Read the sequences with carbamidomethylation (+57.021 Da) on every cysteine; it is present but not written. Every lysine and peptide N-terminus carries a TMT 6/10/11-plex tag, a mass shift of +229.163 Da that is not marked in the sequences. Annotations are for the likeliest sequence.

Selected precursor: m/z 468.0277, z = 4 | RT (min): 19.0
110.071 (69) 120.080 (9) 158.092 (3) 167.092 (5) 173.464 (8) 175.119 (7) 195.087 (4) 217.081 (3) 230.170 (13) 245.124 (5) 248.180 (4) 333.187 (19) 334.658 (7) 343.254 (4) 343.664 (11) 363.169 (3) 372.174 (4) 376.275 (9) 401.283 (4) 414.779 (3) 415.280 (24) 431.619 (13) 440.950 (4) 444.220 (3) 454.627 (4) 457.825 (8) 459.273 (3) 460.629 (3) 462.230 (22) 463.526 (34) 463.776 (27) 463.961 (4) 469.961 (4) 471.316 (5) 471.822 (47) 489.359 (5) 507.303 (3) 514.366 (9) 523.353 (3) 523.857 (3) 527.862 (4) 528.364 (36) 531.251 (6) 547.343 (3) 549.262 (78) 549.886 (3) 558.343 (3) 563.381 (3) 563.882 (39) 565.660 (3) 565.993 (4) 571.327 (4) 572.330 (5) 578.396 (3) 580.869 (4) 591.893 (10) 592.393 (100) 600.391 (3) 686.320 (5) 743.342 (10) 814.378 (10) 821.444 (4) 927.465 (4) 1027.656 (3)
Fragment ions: 175.119 [y1 +R], 333.187 [y3 +AS], 462.230 [y4 +E], 549.262 [y5 +S], 686.320 [y6 +H], 343.664 [y6 2+], 743.342 [y7 +G], 372.174 [y7 2+], 814.378 [y8 +A], 927.465 [y9 +L], 343.254 [b1 +I], 415.280 [b3 2+ +KE], 471.822 [b4 2+ +L], 528.364 [b5 2+ +L], 563.882 [b6 2+ +A], 592.393 [b7 2+ +G], 440.950 [b8 3+ +H], 469.961 [b9 3+ +S], 565.660 [b12 3+ +EAS], 158.092 [y1-NH3], 245.124 [y2-NH3], 444.220 [y4-H2O], 531.251 [y5-H2O], 334.658 [y6-H2O 2+], 363.169 [y7-H2O 2+], 463.526 [precursor-H2O 4+], 463.776 [precursor-NH3 4+], 167.092 [int GH-CO], 195.087 [int GH], 217.081 [int SE], 600.391 [int KEL], 110.071 [immonium H], 230.170 [cleaved tag], 565.993 [b12 3+ isotope]
Peptide candidates:
- IKELLAGHSEASR (0.99)
Molecular formula: C76[13C]8H143N21[15N]2O24
Mass error: -3.7 ppm
Explained intensity: 81%
Protein's organism: Chaetomium thermophilum
Order not shown by the fragments: K2-E3, A11-S12

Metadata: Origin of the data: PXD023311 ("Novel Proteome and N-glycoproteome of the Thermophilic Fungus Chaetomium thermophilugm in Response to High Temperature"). The specimen is from Thermochaetoides thermophila. Experimental condition: strain: CGMCC 3.17990; material: mycelium; medium: CCM medium; time: 3 days growth; temperature: 30, 50 and 55 °C mixed in one TMT set; fraction: 1. Peptides were produced with trypsin as the protease. For these measurements the instrument was Q Exactive Plus and fragmentation was done by HCD.